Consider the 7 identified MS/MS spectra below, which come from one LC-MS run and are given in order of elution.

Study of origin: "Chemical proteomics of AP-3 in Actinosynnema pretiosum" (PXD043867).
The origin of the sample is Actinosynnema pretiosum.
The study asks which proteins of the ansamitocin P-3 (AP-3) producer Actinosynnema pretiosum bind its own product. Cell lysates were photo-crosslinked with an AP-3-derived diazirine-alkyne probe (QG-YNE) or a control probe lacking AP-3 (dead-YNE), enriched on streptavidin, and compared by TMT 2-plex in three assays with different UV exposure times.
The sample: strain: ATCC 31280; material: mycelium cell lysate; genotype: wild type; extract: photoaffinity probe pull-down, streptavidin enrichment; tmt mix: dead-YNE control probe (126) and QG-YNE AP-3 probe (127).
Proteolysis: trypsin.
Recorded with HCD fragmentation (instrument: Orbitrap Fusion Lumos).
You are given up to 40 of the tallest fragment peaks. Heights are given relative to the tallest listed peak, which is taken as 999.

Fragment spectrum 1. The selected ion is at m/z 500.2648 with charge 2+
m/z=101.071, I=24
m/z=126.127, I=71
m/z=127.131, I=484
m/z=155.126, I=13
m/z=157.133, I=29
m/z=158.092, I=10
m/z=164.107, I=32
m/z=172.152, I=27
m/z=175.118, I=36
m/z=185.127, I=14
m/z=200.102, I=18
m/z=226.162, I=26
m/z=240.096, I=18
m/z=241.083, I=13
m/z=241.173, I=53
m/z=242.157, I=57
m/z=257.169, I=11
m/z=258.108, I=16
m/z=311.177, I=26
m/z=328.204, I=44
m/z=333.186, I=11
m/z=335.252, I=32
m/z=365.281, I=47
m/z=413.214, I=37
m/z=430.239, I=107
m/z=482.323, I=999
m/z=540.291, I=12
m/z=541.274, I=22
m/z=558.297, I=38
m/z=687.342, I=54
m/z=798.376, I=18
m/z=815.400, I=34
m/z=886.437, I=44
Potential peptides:
* IAQEQPSAR | 99%
Calculated mass: 998.5145 Da
Observed mass: 998.515 Da
What each peak is:
m/z=101.071, I=24 imm Q
m/z=126.127, I=71 n/a
m/z=127.131, I=484 n/a
m/z=155.126, I=13 n/a
m/z=157.133, I=29 a2
m/z=158.092, I=10 y1-NH3
m/z=164.107, I=32 n/a
m/z=172.152, I=27 n/a
m/z=175.118, I=36 y1
m/z=185.127, I=14 b2
m/z=200.102, I=18 n/a
m/z=226.162, I=26 n/a
m/z=240.096, I=18 n/a
m/z=241.083, I=13 n/a
m/z=241.173, I=53 n/a
m/z=242.157, I=57 n/a
m/z=257.169, I=11 n/a
m/z=258.108, I=16 n/a
m/z=311.177, I=26 n/a
m/z=328.204, I=44 n/a
m/z=333.186, I=11 y3
m/z=335.252, I=32 n/a
m/z=365.281, I=47 n/a
m/z=413.214, I=37 y4-NH3
m/z=430.239, I=107 y4
m/z=482.323, I=999 n/a
m/z=540.291, I=12 y5-H2O
m/z=541.274, I=22 y5-NH3
m/z=558.297, I=38 y5
m/z=687.342, I=54 y6
m/z=798.376, I=18 y7-NH3
m/z=815.400, I=34 y7
m/z=886.437, I=44 y8

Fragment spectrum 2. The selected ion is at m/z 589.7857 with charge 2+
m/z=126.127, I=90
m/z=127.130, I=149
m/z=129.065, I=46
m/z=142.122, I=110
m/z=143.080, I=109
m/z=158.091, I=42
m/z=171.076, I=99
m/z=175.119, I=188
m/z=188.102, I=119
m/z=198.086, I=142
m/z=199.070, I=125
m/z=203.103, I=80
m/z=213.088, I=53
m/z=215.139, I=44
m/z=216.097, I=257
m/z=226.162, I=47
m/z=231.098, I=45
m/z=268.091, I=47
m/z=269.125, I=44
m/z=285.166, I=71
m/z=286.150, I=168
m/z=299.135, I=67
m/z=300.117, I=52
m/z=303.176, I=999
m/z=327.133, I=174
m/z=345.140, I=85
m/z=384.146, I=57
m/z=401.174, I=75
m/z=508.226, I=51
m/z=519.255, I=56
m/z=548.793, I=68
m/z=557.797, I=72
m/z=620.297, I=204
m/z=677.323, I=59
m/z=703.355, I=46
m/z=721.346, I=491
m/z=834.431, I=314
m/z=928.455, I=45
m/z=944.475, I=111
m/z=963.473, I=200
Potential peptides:
* NTELTTTDQR | 99%
Calculated mass: 1177.5575 Da
Observed mass: 1177.557 Da
What each peak is:
m/z=126.127, I=90 n/a
m/z=127.130, I=149 n/a
m/z=129.065, I=46 n/a
m/z=142.122, I=110 n/a
m/z=143.080, I=109 n/a
m/z=158.091, I=42 y1-NH3
m/z=171.076, I=99 n/a
m/z=175.119, I=188 y1
m/z=188.102, I=119 a2
m/z=198.086, I=142 b2-H2O
m/z=199.070, I=125 b2-NH3
m/z=203.103, I=80 TT internal
m/z=213.088, I=53 TE-H2O internal
m/z=215.139, I=44 LT internal
m/z=216.097, I=257 b2
m/z=226.162, I=47 n/a
m/z=231.098, I=45 TE internal
m/z=268.091, I=47 n/a
m/z=269.125, I=44 n/a
m/z=285.166, I=71 y2-H2O
m/z=286.150, I=168 y2-NH3
m/z=299.135, I=67 n/a
m/z=300.117, I=52 n/a
m/z=303.176, I=999 y2
m/z=327.133, I=174 b3-H2O
m/z=345.140, I=85 b3
m/z=384.146, I=57 n/a
m/z=401.174, I=75 y3-NH3
m/z=508.226, I=51 n/a
m/z=519.255, I=56 y4
m/z=548.793, I=68 n/a
m/z=557.797, I=72 n/a
m/z=620.297, I=204 y5
m/z=677.323, I=59 n/a
m/z=703.355, I=46 n/a
m/z=721.346, I=491 y6
m/z=834.431, I=314 y7
m/z=928.455, I=45 n/a
m/z=944.475, I=111 n/a
m/z=963.473, I=200 y8

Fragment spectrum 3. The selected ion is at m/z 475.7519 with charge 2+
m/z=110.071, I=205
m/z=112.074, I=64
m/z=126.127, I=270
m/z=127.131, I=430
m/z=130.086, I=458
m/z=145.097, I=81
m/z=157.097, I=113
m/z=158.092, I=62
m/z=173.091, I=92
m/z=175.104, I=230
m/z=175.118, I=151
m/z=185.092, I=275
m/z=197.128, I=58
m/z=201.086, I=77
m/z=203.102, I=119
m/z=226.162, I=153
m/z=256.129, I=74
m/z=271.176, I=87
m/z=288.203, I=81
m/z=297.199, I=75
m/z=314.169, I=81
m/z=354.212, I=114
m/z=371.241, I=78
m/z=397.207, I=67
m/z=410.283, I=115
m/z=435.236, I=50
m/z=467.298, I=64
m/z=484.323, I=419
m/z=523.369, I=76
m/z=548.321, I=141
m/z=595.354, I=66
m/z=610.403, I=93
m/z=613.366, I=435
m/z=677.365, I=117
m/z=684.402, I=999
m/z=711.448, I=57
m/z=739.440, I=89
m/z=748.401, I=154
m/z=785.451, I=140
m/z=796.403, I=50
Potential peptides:
* TTAELM(+15.99)IR | 99%
Calculated mass: 949.4903 Da
Observed mass: 949.489 Da
What each peak is:
m/z=110.071, I=205 n/a
m/z=112.074, I=64 n/a
m/z=126.127, I=270 n/a
m/z=127.131, I=430 n/a
m/z=130.086, I=458 n/a
m/z=145.097, I=81 n/a
m/z=157.097, I=113 n/a
m/z=158.092, I=62 y1-NH3
m/z=173.091, I=92 n/a
m/z=175.104, I=230 n/a
m/z=175.118, I=151 y1
m/z=185.092, I=275 b2-H2O
m/z=197.128, I=58 n/a
m/z=201.086, I=77 n/a
m/z=203.102, I=119 b2
m/z=226.162, I=153 n/a
m/z=256.129, I=74 b3-H2O
m/z=271.176, I=87 y2-NH3
m/z=288.203, I=81 y2
m/z=297.199, I=75 n/a
m/z=314.169, I=81 n/a
m/z=354.212, I=114 n/a
m/z=371.241, I=78 y3-CH4SO
m/z=397.207, I=67 n/a
m/z=410.283, I=115 n/a
m/z=435.236, I=50 y3
m/z=467.298, I=64 n/a
m/z=484.323, I=419 y4-CH4SO
m/z=523.369, I=76 n/a
m/z=548.321, I=141 y4
m/z=595.354, I=66 n/a
m/z=610.403, I=93 n/a
m/z=613.366, I=435 y5-CH4SO
m/z=677.365, I=117 y5
m/z=684.402, I=999 y6-CH4SO
m/z=711.448, I=57 n/a
m/z=739.440, I=89 n/a
m/z=748.401, I=154 y6
m/z=785.451, I=140 y7-CH4SO
m/z=796.403, I=50 n/a

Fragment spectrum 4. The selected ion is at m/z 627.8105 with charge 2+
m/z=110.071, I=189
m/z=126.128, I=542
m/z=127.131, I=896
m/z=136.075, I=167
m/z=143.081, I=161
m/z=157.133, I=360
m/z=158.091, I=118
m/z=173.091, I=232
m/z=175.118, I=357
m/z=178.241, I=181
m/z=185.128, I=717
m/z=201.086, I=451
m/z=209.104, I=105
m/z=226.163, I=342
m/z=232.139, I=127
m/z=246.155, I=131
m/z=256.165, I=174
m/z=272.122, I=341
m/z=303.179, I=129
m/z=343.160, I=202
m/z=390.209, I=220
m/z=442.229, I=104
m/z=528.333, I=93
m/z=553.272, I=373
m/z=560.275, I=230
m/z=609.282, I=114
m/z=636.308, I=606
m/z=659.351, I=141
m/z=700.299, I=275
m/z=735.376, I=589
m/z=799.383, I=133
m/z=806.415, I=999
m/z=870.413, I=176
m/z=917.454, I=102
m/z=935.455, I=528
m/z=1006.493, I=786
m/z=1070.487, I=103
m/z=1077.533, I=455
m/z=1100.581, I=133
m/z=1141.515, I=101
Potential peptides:
* IAAEAVM(+15.99)YSAGR | 99%
Calculated mass: 1253.6074 Da
Observed mass: 1253.606 Da
What each peak is:
m/z=110.071, I=189 n/a
m/z=126.128, I=542 n/a
m/z=127.131, I=896 n/a
m/z=136.075, I=167 imm Y
m/z=143.081, I=161 n/a
m/z=157.133, I=360 a2
m/z=158.091, I=118 y1-NH3
m/z=173.091, I=232 n/a
m/z=175.118, I=357 y1
m/z=178.241, I=181 n/a
m/z=185.128, I=717 b2
m/z=201.086, I=451 n/a
m/z=209.104, I=105 n/a
m/z=226.163, I=342 n/a
m/z=232.139, I=127 y2
m/z=246.155, I=131 n/a
m/z=256.165, I=174 b3
m/z=272.122, I=341 AAE internal
m/z=303.179, I=129 y3
m/z=343.160, I=202 AAEA internal
m/z=390.209, I=220 y4
m/z=442.229, I=104 n/a
m/z=528.333, I=93 n/a
m/z=553.272, I=373 y5
m/z=560.275, I=230 n/a
m/z=609.282, I=114 n/a
m/z=636.308, I=606 y6-CH4SO
m/z=659.351, I=141 n/a
m/z=700.299, I=275 y6
m/z=735.376, I=589 y7-CH4SO
m/z=799.383, I=133 y7
m/z=806.415, I=999 y8-CH4SO
m/z=870.413, I=176 y8
m/z=917.454, I=102 n/a
m/z=935.455, I=528 y9-CH4SO
m/z=1006.493, I=786 y10-CH4SO
m/z=1070.487, I=103 y10
m/z=1077.533, I=455 y11-CH4SO
m/z=1100.581, I=133 n/a
m/z=1141.515, I=101 y11

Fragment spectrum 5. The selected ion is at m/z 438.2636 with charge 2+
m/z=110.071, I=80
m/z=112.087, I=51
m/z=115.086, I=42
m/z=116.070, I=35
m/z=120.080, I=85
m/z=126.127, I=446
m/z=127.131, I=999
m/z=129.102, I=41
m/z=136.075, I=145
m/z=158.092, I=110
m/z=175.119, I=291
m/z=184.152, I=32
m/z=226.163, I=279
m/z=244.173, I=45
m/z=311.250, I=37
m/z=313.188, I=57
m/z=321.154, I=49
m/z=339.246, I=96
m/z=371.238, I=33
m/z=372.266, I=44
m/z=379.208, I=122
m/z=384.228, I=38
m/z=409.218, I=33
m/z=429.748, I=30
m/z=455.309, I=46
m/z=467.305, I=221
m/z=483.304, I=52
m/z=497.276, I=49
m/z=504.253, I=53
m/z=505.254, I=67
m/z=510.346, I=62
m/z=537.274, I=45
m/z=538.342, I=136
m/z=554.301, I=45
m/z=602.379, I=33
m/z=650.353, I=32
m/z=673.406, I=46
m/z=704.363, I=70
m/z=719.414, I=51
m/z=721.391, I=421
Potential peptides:
* RGLGVFAR | 90%
Calculated mass: 874.5137 Da
Observed mass: 874.513 Da
What each peak is:
m/z=110.071, I=80 n/a
m/z=112.087, I=51 imm R-NH3
m/z=115.086, I=42 n/a
m/z=116.070, I=35 n/a
m/z=120.080, I=85 imm F
m/z=126.127, I=446 n/a
m/z=127.131, I=999 n/a
m/z=129.102, I=41 n/a
m/z=136.075, I=145 n/a
m/z=158.092, I=110 y1-NH3
m/z=175.119, I=291 y1
m/z=184.152, I=32 n/a
m/z=226.163, I=279 n/a
m/z=244.173, I=45 n/a
m/z=311.250, I=37 n/a
m/z=313.188, I=57 n/a
m/z=321.154, I=49 n/a
m/z=339.246, I=96 n/a
m/z=371.238, I=33 n/a
m/z=372.266, I=44 n/a
m/z=379.208, I=122 n/a
m/z=384.228, I=38 n/a
m/z=409.218, I=33 n/a
m/z=429.748, I=30 precursor-NH3++
m/z=455.309, I=46 a5
m/z=467.305, I=221 n/a
m/z=483.304, I=52 b5
m/z=497.276, I=49 n/a
m/z=504.253, I=53 n/a
m/z=505.254, I=67 n/a
m/z=510.346, I=62 n/a
m/z=537.274, I=45 n/a
m/z=538.342, I=136 n/a
m/z=554.301, I=45 n/a
m/z=602.379, I=33 n/a
m/z=650.353, I=32 n/a
m/z=673.406, I=46 n/a
m/z=704.363, I=70 n/a
m/z=719.414, I=51 y7
m/z=721.391, I=421 n/a

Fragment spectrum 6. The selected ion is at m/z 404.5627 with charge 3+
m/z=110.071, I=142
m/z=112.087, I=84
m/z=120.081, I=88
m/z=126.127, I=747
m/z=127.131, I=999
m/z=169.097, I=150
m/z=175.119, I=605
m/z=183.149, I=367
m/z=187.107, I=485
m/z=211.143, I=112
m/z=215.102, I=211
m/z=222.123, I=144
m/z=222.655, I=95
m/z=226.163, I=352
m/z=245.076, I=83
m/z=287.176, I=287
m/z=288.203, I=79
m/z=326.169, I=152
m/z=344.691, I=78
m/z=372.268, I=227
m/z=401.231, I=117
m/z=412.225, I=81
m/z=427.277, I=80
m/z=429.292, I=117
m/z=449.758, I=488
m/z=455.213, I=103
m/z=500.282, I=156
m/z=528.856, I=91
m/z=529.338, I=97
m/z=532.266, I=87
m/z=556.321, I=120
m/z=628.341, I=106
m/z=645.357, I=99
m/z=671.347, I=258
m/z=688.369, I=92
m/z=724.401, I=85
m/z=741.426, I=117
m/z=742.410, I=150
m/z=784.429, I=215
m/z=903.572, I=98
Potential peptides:
* VDVPLDEIRR | 99%
Calculated mass: 1210.6670 Da
Observed mass: 1210.666 Da
What each peak is:
m/z=110.071, I=142 n/a
m/z=112.087, I=84 imm R-NH3
m/z=120.081, I=88 n/a
m/z=126.127, I=747 n/a
m/z=127.131, I=999 n/a
m/z=169.097, I=150 n/a
m/z=175.119, I=605 y1
m/z=183.149, I=367 n/a
m/z=187.107, I=485 a2
m/z=211.143, I=112 n/a
m/z=215.102, I=211 b2
m/z=222.123, I=144 n/a
m/z=222.655, I=95 y3++
m/z=226.163, I=352 n/a
m/z=245.076, I=83 n/a
m/z=287.176, I=287 y4++
m/z=288.203, I=79 n/a
m/z=326.169, I=152 PLD internal
m/z=344.691, I=78 y5++
m/z=372.268, I=227 n/a
m/z=401.231, I=117 y6++
m/z=412.225, I=81 n/a
m/z=427.277, I=80 y3-NH3
m/z=429.292, I=117 n/a
m/z=449.758, I=488 y7++
m/z=455.213, I=103 PLDE internal
m/z=500.282, I=156 n/a
m/z=528.856, I=91 n/a
m/z=529.338, I=97 n/a
m/z=532.266, I=87 n/a
m/z=556.321, I=120 y4-NH3
m/z=628.341, I=106 n/a
m/z=645.357, I=99 n/a
m/z=671.347, I=258 y5-NH3
m/z=688.369, I=92 y5
m/z=724.401, I=85 PLDEIR internal
m/z=741.426, I=117 n/a
m/z=742.410, I=150 n/a
m/z=784.429, I=215 y6-NH3
m/z=903.572, I=98 n/a

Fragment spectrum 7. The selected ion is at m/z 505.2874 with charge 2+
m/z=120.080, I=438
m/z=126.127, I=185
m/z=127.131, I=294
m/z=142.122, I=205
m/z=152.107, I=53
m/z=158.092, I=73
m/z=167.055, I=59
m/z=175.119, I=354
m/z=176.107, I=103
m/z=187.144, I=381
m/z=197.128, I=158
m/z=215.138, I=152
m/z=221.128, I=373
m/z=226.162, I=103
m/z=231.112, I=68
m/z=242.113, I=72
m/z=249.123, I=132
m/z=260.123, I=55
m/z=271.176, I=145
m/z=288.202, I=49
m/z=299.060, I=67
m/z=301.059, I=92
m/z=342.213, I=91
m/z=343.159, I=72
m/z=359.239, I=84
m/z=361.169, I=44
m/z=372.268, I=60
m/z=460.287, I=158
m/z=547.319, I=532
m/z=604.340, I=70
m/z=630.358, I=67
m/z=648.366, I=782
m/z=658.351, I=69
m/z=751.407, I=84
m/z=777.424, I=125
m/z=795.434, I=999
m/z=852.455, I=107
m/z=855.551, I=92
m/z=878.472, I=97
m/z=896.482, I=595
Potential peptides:
* ITFTSTALR | 99%
Calculated mass: 1008.5604 Da
Observed mass: 1008.560 Da
What each peak is:
m/z=120.080, I=438 imm F
m/z=126.127, I=185 n/a
m/z=127.131, I=294 n/a
m/z=142.122, I=205 n/a
m/z=152.107, I=53 n/a
m/z=158.092, I=73 y1-NH3
m/z=167.055, I=59 n/a
m/z=175.119, I=354 y1
m/z=176.107, I=103 n/a
m/z=187.144, I=381 a2
m/z=197.128, I=158 b2-H2O
m/z=215.138, I=152 b2
m/z=221.128, I=373 TF-CO internal
m/z=226.162, I=103 n/a
m/z=231.112, I=68 TF-H2O internal
m/z=242.113, I=72 STA-H2O internal
m/z=249.123, I=132 TF internal
m/z=260.123, I=55 STA internal
m/z=271.176, I=145 y2-NH3
m/z=288.202, I=49 y2
m/z=299.060, I=67 n/a
m/z=301.059, I=92 n/a
m/z=342.213, I=91 y3-NH3
m/z=343.159, I=72 n/a
m/z=359.239, I=84 y3
m/z=361.169, I=44 TSTA internal
m/z=372.268, I=60 n/a
m/z=460.287, I=158 y4
m/z=547.319, I=532 y5
m/z=604.340, I=70 n/a
m/z=630.358, I=67 y6-H2O
m/z=648.366, I=782 y6
m/z=658.351, I=69 n/a
m/z=751.407, I=84 n/a
m/z=777.424, I=125 y7-H2O
m/z=795.434, I=999 y7
m/z=852.455, I=107 n/a
m/z=855.551, I=92 n/a
m/z=878.472, I=97 y8-H2O
m/z=896.482, I=595 y8